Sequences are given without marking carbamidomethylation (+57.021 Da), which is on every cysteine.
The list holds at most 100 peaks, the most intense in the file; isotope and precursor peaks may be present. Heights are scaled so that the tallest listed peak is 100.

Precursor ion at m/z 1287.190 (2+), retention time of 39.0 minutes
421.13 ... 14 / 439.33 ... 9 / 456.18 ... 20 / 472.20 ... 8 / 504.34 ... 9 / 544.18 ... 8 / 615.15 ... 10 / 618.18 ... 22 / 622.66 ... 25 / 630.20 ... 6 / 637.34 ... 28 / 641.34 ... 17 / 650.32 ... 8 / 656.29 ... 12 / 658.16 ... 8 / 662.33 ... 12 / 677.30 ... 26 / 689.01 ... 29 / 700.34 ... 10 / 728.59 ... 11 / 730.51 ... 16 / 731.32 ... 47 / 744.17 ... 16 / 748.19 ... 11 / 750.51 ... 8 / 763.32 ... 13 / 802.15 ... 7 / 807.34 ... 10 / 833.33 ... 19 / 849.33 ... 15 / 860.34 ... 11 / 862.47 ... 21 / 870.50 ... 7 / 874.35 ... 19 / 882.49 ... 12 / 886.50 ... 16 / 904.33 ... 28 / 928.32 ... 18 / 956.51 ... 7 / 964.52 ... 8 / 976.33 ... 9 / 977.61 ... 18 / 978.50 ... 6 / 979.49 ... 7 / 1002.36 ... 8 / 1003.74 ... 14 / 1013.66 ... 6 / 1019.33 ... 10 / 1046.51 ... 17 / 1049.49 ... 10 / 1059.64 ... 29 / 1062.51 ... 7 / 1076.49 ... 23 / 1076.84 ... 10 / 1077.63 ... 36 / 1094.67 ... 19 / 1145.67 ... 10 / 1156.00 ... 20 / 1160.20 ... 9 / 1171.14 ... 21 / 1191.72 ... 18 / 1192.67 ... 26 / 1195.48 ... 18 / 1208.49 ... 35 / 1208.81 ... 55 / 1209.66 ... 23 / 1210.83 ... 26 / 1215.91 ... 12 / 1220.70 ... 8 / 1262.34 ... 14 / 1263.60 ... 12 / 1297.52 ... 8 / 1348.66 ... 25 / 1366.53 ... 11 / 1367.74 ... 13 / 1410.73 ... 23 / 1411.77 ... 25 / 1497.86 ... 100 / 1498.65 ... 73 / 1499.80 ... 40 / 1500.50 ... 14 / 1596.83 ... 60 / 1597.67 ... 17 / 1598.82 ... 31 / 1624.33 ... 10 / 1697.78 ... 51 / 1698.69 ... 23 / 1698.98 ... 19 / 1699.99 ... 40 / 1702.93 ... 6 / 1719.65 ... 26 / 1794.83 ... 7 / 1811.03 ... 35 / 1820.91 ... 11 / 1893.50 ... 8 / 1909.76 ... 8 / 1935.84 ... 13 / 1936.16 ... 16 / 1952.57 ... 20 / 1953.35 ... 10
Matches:
#1 TYVKGDVITVSMAPFQTILFQSK | good
Mods: none
Elemental formula: C119H189N27O34S
Theoretical neutral mass: 2572.3611 Da
Matched intensity: 32%
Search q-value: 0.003
Order taken from the database: T1-V7, M12-A13, P14-F15, Q16-K23
Ion assignments: 1497.86 y(13), 1596.83 y(14), 1208.81 y(10), 1697.78 y(15), 1811.03 y(16), 1059.64 b(10)-NH3, 1348.66 b(13)-NH3, 1411.77 y(12) iso1, 1076.49 b(10), 1410.73 y(12), 1698.69 y(15) iso1, 1209.66 y(10) iso1, 1094.67 y(9)-NH3, 1191.72 y(10)-NH3, 977.61 b(9), 1597.67 y(14) iso1, 763.32 b(7), 1820.91 b(17)-H2O, 1145.67 b(11)-H2O, 964.52 y(8), 978.50 b(9) iso1

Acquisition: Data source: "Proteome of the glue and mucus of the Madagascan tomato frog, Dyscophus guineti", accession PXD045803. Sample origin: Dyscophus guineti. Recorded for this sample: time: adult. Protease for the digest: trypsin. Measurements were performed with Q Exactive as the instrument. Fragments were measured at unit resolution, so match them within 0.5 m/z.